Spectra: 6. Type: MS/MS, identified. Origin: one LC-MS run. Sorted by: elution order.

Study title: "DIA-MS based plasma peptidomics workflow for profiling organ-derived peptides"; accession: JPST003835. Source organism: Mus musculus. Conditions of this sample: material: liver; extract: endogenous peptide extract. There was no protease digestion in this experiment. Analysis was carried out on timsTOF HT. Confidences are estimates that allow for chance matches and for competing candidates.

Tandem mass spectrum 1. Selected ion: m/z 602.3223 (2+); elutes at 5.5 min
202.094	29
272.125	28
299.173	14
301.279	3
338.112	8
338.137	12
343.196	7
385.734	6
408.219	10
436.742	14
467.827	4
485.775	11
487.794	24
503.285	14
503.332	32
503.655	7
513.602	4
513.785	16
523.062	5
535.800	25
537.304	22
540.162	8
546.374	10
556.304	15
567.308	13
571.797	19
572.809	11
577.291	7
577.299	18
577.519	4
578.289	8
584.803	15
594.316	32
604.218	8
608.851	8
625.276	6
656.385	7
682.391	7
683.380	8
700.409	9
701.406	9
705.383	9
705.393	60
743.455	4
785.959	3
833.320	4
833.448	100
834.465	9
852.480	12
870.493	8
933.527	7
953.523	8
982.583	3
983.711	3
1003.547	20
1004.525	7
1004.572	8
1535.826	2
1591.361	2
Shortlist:
  AEAVQKSRTVD | 99%
Mass error: +3.8 ppm | Protein: Carbamoyl-phosphate synthase [ammonia], mitochondrial (Cps1, Q8C196) | Observed mass: 1202.630 Da
Marked peaks:
202.094	29	none
272.125	28	b3
299.173	14	internal AVQ
301.279	3	none
338.112	8	none
338.137	12	none
343.196	7	none
385.734	6	none
408.219	10	y7-H2O^2
436.742	14	none
467.827	4	none
485.775	11	none
487.794	24	none
503.285	14	none
503.332	32	none
503.655	7	none
513.602	4	none
513.785	16	none
523.062	5	none
535.800	25	b10^2
537.304	22	none
540.162	8	none
546.374	10	none
556.304	15	none
567.308	13	none
571.797	19	none
572.809	11	none
577.291	7	y5
577.299	18	none
577.519	4	none
578.289	8	none
584.803	15	none
594.316	32	none
604.218	8	none
608.851	8	none
625.276	6	none
656.385	7	none
682.391	7	none
683.380	8	none
700.409	9	none
701.406	9	none
705.383	9	none
705.393	60	y6
743.455	4	none
785.959	3	none
833.320	4	none
833.448	100	y7
834.465	9	none
852.480	12	b8-H2O
870.493	8	b8
933.527	7	none
953.523	8	b9-H2O
982.583	3	none
983.711	3	none
1003.547	20	y9
1004.525	7	none
1004.572	8	none
1535.826	2	none
1591.361	2	none

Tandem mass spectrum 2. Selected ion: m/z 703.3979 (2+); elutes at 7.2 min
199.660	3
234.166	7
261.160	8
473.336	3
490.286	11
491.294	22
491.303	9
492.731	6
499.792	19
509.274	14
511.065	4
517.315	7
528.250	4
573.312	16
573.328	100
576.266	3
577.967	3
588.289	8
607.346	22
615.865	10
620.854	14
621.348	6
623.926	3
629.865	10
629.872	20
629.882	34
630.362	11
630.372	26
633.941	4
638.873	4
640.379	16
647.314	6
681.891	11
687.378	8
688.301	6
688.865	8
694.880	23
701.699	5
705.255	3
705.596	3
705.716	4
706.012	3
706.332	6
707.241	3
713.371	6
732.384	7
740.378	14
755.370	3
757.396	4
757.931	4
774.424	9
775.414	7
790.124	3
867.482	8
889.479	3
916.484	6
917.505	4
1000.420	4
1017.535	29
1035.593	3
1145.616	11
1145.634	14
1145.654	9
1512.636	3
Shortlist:
  FIKQQRDTKLE | 99%
Mass error: +6.2 ppm | Protein: Glucose-6-phosphate isomerase (Gpi, P06745) | Observed mass: 1404.781 Da
Marked peaks:
199.660	3	none
234.166	7	none
261.160	8	b2
473.336	3	none
490.286	11	y4
491.294	22	none
491.303	9	none
492.731	6	none
499.792	19	none
509.274	14	b8^2
511.065	4	none
517.315	7	b4
528.250	4	internal QQRD
573.312	16	y9^2
573.328	100	b9^2
576.266	3	none
577.967	3	none
588.289	8	y5-NH3
607.346	22	none
615.865	10	none
620.854	14	b10-H2O^2
621.348	6	b10-NH3^2
623.926	3	none
629.865	10	b10^2
629.872	20	none
629.882	34	none
630.362	11	b10^2 isotope
630.372	26	none
633.941	4	none
638.873	4	none
640.379	16	none
647.314	6	none
681.891	11	none
687.378	8	none
688.301	6	none
688.865	8	none
694.880	23	prec-NH3^2
701.699	5	none
705.255	3	none
705.596	3	none
705.716	4	none
706.012	3	none
706.332	6	none
707.241	3	none
713.371	6	none
732.384	7	none
740.378	14	none
755.370	3	none
757.396	4	none
757.931	4	none
774.424	9	none
775.414	7	none
790.124	3	none
867.482	8	none
889.479	3	y7
916.484	6	b7
917.505	4	none
1000.420	4	none
1017.535	29	b8
1035.593	3	none
1145.616	11	none
1145.634	14	b9
1145.654	9	none
1512.636	3	none

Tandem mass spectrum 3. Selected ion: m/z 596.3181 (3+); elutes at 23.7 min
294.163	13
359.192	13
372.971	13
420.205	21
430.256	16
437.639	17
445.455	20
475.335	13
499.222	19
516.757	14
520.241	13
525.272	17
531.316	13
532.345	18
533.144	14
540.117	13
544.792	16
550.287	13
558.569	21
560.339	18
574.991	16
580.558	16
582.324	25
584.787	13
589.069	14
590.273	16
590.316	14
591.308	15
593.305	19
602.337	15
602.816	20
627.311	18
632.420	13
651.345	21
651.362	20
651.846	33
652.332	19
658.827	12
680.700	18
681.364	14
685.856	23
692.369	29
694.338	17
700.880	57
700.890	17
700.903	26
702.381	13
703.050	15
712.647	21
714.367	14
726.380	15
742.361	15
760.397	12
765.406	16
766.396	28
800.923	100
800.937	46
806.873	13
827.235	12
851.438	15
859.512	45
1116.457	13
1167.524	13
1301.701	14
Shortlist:
  SVAEVVNNDPMVGSKLK | 90%
Mass error: +1.7 ppm | Protein: Glycogen phosphorylase, liver form (Pygl, Q9ET01) | Observed mass: 1785.932 Da
Marked peaks:
294.163	13	none
359.192	13	none
372.971	13	none
420.205	21	none
430.256	16	y8^2
437.639	17	none
445.455	20	none
475.335	13	none
499.222	19	none
516.757	14	none
520.241	13	none
525.272	17	none
531.316	13	none
532.345	18	y5
533.144	14	none
540.117	13	none
544.792	16	y10^2
550.287	13	none
558.569	21	none
560.339	18	none
574.991	16	none
580.558	16	none
582.324	25	none
584.787	13	none
589.069	14	none
590.273	16	none
590.316	14	prec-H2O^3
591.308	15	none
593.305	19	y11-NH3^2
602.337	15	none
602.816	20	none
627.311	18	none
632.420	13	none
651.345	21	y12^2
651.362	20	none
651.846	33	y12^2 isotope
652.332	19	none
658.827	12	none
680.700	18	none
681.364	14	b7-H2O
685.856	23	none
692.369	29	y13-NH3^2
694.338	17	none
700.880	57	y13^2
700.890	17	none
700.903	26	none
702.381	13	none
703.050	15	none
712.647	21	none
714.367	14	none
726.380	15	none
742.361	15	none
760.397	12	none
765.406	16	y14^2
766.396	28	none
800.923	100	y15^2
800.937	46	none
806.873	13	none
827.235	12	none
851.438	15	none
859.512	45	y8
1116.457	13	none
1167.524	13	none
1301.701	14	y12

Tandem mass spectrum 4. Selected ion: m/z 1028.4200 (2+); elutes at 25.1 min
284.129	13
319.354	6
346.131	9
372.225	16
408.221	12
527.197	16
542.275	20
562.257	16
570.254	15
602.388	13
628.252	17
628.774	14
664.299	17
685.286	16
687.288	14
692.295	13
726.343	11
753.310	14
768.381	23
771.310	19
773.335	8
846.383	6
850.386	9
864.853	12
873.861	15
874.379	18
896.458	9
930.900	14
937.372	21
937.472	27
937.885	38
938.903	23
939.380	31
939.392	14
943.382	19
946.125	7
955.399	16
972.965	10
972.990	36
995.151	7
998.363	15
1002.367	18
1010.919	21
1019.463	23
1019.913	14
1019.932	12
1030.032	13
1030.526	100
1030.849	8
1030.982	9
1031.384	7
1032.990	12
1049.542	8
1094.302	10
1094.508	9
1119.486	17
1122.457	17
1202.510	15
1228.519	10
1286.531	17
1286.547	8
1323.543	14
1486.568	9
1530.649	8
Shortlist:
  TASYFDDHPNHPFTDEY | 90%
Mass error: -1.4 ppm | Protein: 3-alpha-hydroxysteroid dehydrogenase type 1 (Akr1c14, Q91WT7) | Observed mass: 2054.825 Da
Marked peaks:
284.129	13	none
319.354	6	none
346.131	9	none
372.225	16	none
408.221	12	none
527.197	16	y4
542.275	20	none
562.257	16	none
570.254	15	b5
602.388	13	none
628.252	17	none
628.774	14	y10^2
664.299	17	none
685.286	16	b6
687.288	14	none
692.295	13	none
726.343	11	none
753.310	14	y6-H2O
768.381	23	none
771.310	19	y6
773.335	8	none
846.383	6	none
850.386	9	none
864.853	12	b15-NH3^2
873.861	15	none
874.379	18	none
896.458	9	none
930.900	14	none
937.372	21	b8
937.472	27	none
937.885	38	b16^2
938.903	23	none
939.380	31	none
939.392	14	none
943.382	19	none
946.125	7	none
955.399	16	none
972.965	10	none
972.990	36	none
995.151	7	none
998.363	15	none
1002.367	18	none
1010.919	21	none
1019.463	23	none
1019.913	14	prec-NH3^2
1019.932	12	none
1030.032	13	none
1030.526	100	none
1030.849	8	none
1030.982	9	none
1031.384	7	none
1032.990	12	none
1049.542	8	none
1094.302	10	none
1094.508	9	none
1119.486	17	y9
1122.457	17	none
1202.510	15	none
1228.519	10	none
1286.531	17	none
1286.547	8	none
1323.543	14	none
1486.568	9	y12
1530.649	8	none

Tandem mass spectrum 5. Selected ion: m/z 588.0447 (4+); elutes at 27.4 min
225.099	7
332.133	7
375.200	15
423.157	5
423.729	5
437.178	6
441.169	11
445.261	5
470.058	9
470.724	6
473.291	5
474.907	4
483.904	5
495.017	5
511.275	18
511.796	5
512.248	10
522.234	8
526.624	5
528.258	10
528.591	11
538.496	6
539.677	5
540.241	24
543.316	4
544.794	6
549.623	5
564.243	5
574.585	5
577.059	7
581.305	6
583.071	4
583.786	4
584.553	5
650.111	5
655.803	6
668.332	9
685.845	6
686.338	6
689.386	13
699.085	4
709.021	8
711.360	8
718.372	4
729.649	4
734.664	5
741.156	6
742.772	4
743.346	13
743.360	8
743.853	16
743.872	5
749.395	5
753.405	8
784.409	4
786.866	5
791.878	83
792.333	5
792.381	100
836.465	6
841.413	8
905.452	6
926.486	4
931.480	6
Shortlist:
  SHTDVKVPDFSDYRRAEVLD | 90%
Mass error: +4.3 ppm | Protein: Cytochrome b-c1 complex subunit Rieske, mitochondrial (Uqcrfs1, Q9CR68) | Observed mass: 2348.150 Da
Marked peaks:
225.099	7	b2
332.133	7	none
375.200	15	b7-H2O^2
423.157	5	b4-H2O
423.729	5	b8-H2O^2
437.178	6	none
441.169	11	b4
445.261	5	none
470.058	9	none
470.724	6	none
473.291	5	none
474.907	4	none
483.904	5	none
495.017	5	none
511.275	18	y8^2
511.796	5	none
512.248	10	a5
522.234	8	b5-H2O
526.624	5	none
528.258	10	y13^3
528.591	11	y13^3 isotope
538.496	6	none
539.677	5	none
540.241	24	b5
543.316	4	none
544.794	6	none
549.623	5	none
564.243	5	none
574.585	5	none
577.059	7	none
581.305	6	none
583.071	4	none
583.786	4	prec-NH3^4
584.553	5	none
650.111	5	none
655.803	6	b12-H2O^2
668.332	9	b6
685.845	6	y11^2
686.338	6	none
689.386	13	none
699.085	4	none
709.021	8	y18^3
711.360	8	none
718.372	4	none
729.649	4	none
734.664	5	none
741.156	6	none
742.772	4	none
743.346	13	y12^2
743.360	8	none
743.853	16	y12^2 isotope
743.872	5	none
749.395	5	b7-H2O
753.405	8	none
784.409	4	none
786.866	5	none
791.878	83	y13^2
792.333	5	none
792.381	100	y13^2 isotope
836.465	6	none
841.413	8	y14^2
905.452	6	y15^2
926.486	4	none
931.480	6	none

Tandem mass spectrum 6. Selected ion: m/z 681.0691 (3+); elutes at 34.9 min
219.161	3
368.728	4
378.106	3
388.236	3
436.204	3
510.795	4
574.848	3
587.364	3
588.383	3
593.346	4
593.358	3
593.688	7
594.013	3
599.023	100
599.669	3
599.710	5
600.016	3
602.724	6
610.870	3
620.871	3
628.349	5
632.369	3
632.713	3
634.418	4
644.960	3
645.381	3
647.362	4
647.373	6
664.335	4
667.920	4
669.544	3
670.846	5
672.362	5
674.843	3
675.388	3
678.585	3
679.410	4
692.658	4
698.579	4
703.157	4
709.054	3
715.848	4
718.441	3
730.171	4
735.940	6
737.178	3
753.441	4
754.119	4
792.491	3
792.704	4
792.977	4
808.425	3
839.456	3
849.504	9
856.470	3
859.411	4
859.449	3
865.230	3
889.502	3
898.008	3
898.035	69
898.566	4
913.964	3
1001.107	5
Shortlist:
  FVPNILARAGNLKAITAGSK | 90%
Mass error: +0.5 ppm | Protein: Endonuclease G, mitochondrial (Endog, O08600) | Observed mass: 2040.185 Da
Marked peaks:
219.161	3	none
368.728	4	none
378.106	3	none
388.236	3	y8^2
436.204	3	none
510.795	4	none
574.848	3	none
587.364	3	none
588.383	3	none
593.346	4	none
593.358	3	none
593.688	7	none
594.013	3	none
599.023	100	y18^3
599.669	3	none
599.710	5	none
600.016	3	none
602.724	6	none
610.870	3	none
620.871	3	none
628.349	5	none
632.369	3	none
632.713	3	none
634.418	4	none
644.960	3	none
645.381	3	none
647.362	4	none
647.373	6	y7
664.335	4	none
667.920	4	none
669.544	3	none
670.846	5	none
672.362	5	none
674.843	3	none
675.388	3	prec-NH3^3
678.585	3	none
679.410	4	y14^2
692.658	4	none
698.579	4	none
703.157	4	none
709.054	3	none
715.848	4	none
718.441	3	none
730.171	4	none
735.940	6	y15^2
737.178	3	none
753.441	4	none
754.119	4	none
792.491	3	y16^2
792.704	4	none
792.977	4	none
808.425	3	none
839.456	3	none
849.504	9	y17^2
856.470	3	none
859.411	4	none
859.449	3	none
865.230	3	none
889.502	3	y18-NH3^2
898.008	3	none
898.035	69	y18^2
898.566	4	none
913.964	3	none
1001.107	5	none